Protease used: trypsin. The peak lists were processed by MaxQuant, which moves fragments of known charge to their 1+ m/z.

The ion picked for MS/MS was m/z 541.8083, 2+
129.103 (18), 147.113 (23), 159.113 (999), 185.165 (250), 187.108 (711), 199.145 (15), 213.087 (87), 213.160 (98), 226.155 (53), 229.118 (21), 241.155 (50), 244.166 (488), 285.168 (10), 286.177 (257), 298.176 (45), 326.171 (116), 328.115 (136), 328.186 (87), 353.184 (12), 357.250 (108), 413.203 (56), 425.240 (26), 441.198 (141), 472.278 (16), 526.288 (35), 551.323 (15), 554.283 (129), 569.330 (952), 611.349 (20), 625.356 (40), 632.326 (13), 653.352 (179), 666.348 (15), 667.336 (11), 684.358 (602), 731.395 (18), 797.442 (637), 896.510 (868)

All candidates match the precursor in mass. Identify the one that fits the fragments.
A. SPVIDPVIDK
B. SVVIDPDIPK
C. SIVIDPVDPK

SVVIDPDIPK, choice B. Matched ions (b and y): 2 for A, 11 for B and 3 for C.

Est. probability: 99%
Peak assignments:
ion	m/z
y1-H2O	129.103
y1	147.113
a2	159.113
int. VI-CO	185.165
b2	187.108
int. VV	199.145
int. DP	213.087
int. VI	213.160
y2-H2O	226.155
int. ID	229.118
y2	244.166
y5^2	285.168
b3	286.177
int. IDP	326.171
int. DPD	328.115
int. VID	328.186
y3	357.250
int. VIDP	425.240
int. IDPD	441.198
y4	472.278
y5-H2O	551.323
y5	569.330
y6-H2O	666.348
y6-NH3	667.336
y6	684.358
y7	797.442
y8	896.510